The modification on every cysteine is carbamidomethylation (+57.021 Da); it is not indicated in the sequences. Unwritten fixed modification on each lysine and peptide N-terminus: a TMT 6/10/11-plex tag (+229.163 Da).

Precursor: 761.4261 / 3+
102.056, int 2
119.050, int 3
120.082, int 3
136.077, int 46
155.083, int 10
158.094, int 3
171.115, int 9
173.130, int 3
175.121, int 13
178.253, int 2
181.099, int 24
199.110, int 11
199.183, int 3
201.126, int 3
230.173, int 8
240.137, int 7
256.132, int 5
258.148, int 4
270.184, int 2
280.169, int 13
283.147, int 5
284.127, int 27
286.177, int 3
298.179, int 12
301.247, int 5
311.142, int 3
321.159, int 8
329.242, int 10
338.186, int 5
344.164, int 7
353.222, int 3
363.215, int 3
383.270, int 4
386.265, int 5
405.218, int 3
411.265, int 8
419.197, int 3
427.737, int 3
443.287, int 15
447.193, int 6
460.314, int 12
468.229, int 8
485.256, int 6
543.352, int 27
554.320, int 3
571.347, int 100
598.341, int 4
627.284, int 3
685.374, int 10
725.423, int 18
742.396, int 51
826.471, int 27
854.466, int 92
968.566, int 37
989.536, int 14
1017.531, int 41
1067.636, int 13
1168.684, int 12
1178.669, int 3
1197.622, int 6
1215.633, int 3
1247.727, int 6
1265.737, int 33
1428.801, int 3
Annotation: 571.347 is b4 | 854.466 is b7 | 742.396 is y6 | 136.077 is Y immonium | 1017.531 is b8 | 968.566 is y8 | 1265.737 is y11 | 543.352 is a4 | 284.127 is int(PGE) | 826.471 is a7 | 181.099 is int(PT-H2O) | 725.423 is b6 | 443.287 is b3 | 989.536 is a8 | 1067.636 is y9 | 175.121 is y1 | 280.169 is int(PTV-H2O) | 1168.684 is y10 | 298.179 is int(PTV) | 199.110 is int(PT) | 329.242 is b1 | 155.083 is int(PG) | 685.374 is y5 | 171.115 is int(IG) | 321.159 is y2-NH3 | 230.173 is tag ion | 468.229 is y3-NH3 | 411.265 is int(PTVL) | 240.137 is int(IGS-H2O) | 485.256 is y3 | 1197.622 is b10-H2O | 447.193 is int(PGEY) | 1247.727 is y11-H2O | 283.147 is int(FY-CO) | 338.186 is y2 | 386.265 is b2 | 301.247 is a1 | 258.148 is int(IGS) | 598.341 is y4 | 383.270 is int(VLIG) | 1215.633 is b10 | 173.130 is int(TV-CO) | 158.094 is y1-NH3 | 1428.801 is y12 | 311.142 is int(FY) | 201.126 is int(TV) | 405.218 is int(GSIF) | 554.320 is b4-NH3 | 120.082 is F immonium | 102.056 is E immonium
Best match: VGGQPGEYPTVLIGSIFYR
Probability: 99%
Modifications: only the fixed ones
Monoisotopic mass: 2281.2310 Da
Share of listed intensity explained: 94%
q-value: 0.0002
Protein's organism: Desulfitobacterium hafniense
Neutral mass: 2281.256 Da
Order taken from the database: P5-G6

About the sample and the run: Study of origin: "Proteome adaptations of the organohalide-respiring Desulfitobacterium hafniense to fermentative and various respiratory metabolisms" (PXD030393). The biological material was derived from Desulfitobacterium hafniense DCB-2. Sample details: strain: DCB-2; material: cells; extract: OFF-Gel peptide fraction; fraction: 07. Cleavage enzyme: trypsin. MS instrument: Orbitrap Fusion Lumos | fragmentation: HCD.